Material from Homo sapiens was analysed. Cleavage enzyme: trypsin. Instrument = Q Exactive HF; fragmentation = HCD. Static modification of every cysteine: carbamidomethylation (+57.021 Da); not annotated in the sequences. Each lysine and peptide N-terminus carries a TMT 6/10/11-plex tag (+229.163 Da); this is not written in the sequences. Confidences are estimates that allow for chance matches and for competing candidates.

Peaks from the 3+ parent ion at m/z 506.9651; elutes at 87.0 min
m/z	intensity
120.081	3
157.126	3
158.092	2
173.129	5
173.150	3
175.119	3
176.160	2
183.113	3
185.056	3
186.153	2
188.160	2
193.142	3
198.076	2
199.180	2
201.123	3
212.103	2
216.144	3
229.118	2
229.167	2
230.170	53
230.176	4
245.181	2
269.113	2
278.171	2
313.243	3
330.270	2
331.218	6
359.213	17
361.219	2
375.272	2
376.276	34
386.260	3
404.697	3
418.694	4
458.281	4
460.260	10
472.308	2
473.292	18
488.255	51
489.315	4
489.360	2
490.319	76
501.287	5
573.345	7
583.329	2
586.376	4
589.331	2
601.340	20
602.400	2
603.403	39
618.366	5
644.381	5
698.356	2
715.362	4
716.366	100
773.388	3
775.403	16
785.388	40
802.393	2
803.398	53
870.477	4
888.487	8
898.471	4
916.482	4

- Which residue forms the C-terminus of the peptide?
  The residue is lysine (K).

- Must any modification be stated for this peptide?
  No, nothing to report.

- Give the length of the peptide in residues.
  Residues: 9.

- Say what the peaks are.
  m/z 376.276: y1 +K
m/z 490.319: y2 +N
m/z 603.403: y3 +L
m/z 359.213: b1 +E
m/z 488.255: b2 +E
m/z 601.340: b3 +I
m/z 716.366: b4 +D
m/z 803.398: b5 +S
m/z 916.482: b6 +I
m/z 472.308: y2-H2O
m/z 473.292: y2-NH3
m/z 586.376: y3-NH3
m/z 583.329: b3-H2O
m/z 698.356: b4-H2O
m/z 785.388: b5-H2O
m/z 898.471: b6-H2O
m/z 331.218: a1
m/z 460.260: a2
m/z 573.345: a3
m/z 775.403: a5
m/z 888.487: a6
m/z 501.287: parent-NH3 3+
m/z 173.129: int SI-CO
m/z 183.113: int SI-H2O
m/z 201.123: int SI
m/z 229.118: int ID
m/z 230.170: cleaved tag

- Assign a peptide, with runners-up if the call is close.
  EEIDSILNK
Confidence in the match: 0.99

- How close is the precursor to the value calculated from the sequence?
  The calculated m/z is 506.9642, so the error is +1.8 ppm.

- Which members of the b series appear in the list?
  b1, b2, b3, b4, b5 and b6.

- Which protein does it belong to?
  Spermine synthase (SMS, P52788), residues 84 to 92.

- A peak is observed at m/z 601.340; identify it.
  The ion observed at m/z 601.340 is b3. It represents the first 3 residues (EEI), charge 1+.